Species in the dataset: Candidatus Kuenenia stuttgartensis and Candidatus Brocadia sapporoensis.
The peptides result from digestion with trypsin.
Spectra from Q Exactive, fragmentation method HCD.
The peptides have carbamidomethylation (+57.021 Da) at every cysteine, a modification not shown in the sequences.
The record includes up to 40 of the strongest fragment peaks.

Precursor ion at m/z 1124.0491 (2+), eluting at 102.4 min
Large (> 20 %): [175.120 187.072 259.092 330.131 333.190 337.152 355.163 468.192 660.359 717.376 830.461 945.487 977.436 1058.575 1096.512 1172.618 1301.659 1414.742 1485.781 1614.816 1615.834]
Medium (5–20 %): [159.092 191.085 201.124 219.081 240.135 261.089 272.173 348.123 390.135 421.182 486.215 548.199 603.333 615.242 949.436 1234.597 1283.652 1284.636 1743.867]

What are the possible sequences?
- EGVSMEEAIENIDIGGPSMIR | 90%

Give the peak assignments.
175.12 y1; 603.33 y5; 660.36 y6; 717.38 y7; 830.46 y8; 945.49 y9; 1058.58 y10; 1172.62 y11; 1301.66 y12; 1414.74 y13; 1485.78 y14; 1614.82 y15; 1743.87 y16; 187.07 b2; 1283.65 y12-H2O; 1284.64 y12-NH3; 355.16 b4-H2O; 615.24 b6-H2O; 191.09 int. SM-CO; 219.08 int. SM; 259.09 int. EE; 330.13 int. EEA; 348.12 int. SME; 390.14 int. MEE

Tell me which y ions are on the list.
y1, y5, y6, y7, y8, y9, y10, y11, y12, y13, y14, y15 and y16.